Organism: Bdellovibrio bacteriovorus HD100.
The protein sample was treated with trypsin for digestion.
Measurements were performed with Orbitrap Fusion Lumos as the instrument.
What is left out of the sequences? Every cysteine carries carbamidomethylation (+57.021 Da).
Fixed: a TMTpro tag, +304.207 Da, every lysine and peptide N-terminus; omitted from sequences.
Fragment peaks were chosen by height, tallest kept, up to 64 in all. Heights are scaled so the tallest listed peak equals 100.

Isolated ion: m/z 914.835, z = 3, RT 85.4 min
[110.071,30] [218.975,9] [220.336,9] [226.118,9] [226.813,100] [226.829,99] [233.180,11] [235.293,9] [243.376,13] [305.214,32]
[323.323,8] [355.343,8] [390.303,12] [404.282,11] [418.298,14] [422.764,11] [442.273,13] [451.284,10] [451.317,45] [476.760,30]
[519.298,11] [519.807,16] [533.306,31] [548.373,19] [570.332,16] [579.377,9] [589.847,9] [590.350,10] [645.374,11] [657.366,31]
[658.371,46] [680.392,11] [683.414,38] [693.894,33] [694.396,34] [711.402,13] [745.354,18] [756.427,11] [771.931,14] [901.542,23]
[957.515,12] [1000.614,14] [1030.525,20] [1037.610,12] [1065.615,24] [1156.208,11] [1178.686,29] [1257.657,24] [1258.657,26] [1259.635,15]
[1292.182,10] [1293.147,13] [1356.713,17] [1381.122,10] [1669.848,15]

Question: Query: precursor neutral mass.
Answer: From (m/z − 1.00728) × 3 we get 2741.483 Da.

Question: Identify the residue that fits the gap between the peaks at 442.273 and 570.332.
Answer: The peaks are 128.059 apart, matching glutamine (Q) with residue mass 128.059.

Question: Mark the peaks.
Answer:
mz,ion
451.317,y1 +K
711.402,y3 +ME
1030.525,y6 +GDF
1257.657,y9 +GAV
1356.713,y10 +V
442.273,b1 +H
570.332,b2 +Q
683.414,b3 +L
476.760,b6 2+ +PDG
1065.615,b7 +L
533.306,b7 2+
1178.686,b8 +L
589.847,b8 2+
658.371,b9 2+ +H
693.894,b10 2+ +A
771.931,b12 2+ +VG
1037.610,a7
110.071,immonium H
305.214,cleaved tag
590.350,b8 2+ M+1
694.396,b10 2+ M+1
1258.657,y9 M+1

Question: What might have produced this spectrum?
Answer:
* HQLPDGLLHAVGAVGDFMEK [99%]

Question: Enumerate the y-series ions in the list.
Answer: y1, y3, y6, y9 and y10.

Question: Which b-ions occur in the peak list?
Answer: b1, b2, b3, b6, b7, b8, b9, b10 and b12.

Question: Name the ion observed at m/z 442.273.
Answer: The signal at m/z 442.273 is annotated b1: the first residue (H), charge 1+.

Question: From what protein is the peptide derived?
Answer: Dihydroflavonol-4-reductase (dfrA, Q6MRE5), residues 255 to 274.